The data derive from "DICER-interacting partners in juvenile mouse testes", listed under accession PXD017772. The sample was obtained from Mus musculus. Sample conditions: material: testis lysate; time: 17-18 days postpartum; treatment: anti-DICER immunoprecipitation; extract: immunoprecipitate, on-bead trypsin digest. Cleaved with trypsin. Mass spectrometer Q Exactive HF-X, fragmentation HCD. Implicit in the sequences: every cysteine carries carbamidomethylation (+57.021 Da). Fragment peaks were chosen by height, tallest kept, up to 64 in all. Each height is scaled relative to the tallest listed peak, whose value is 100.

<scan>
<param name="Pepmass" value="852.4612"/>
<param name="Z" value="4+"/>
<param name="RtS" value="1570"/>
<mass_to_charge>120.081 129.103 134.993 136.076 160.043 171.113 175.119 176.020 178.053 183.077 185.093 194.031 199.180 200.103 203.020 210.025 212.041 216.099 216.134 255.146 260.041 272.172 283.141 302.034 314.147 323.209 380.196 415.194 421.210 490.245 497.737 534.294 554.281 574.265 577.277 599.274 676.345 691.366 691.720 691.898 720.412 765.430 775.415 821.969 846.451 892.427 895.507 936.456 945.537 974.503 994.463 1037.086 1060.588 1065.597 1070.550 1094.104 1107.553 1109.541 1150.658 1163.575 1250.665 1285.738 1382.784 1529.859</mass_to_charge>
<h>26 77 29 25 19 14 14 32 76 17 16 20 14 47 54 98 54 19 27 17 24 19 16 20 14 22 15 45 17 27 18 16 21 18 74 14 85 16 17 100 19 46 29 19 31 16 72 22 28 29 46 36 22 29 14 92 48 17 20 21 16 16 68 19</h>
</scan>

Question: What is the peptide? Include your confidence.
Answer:
1) SKPTCPPPELLGGPSVFIFPPKPKDTLMISR [99%]

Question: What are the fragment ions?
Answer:
y1	175.119
y6	720.412
y9	1060.588
y11	1285.738
y12	1382.784
y12++	691.898
y13	1529.859
y13++	765.430
y14++	821.969
y15++	895.507
y18++	1037.086
y18+++	691.720
y19++	1065.597
y20++	1094.104
y21++	1150.658
b2	216.134
b5	574.265
b9	994.463
b9++	497.737
b10	1107.553
b10++	554.281
PPK internal	323.209
PPPE internal	421.210
PPPEL internal	534.294
immonium F	120.081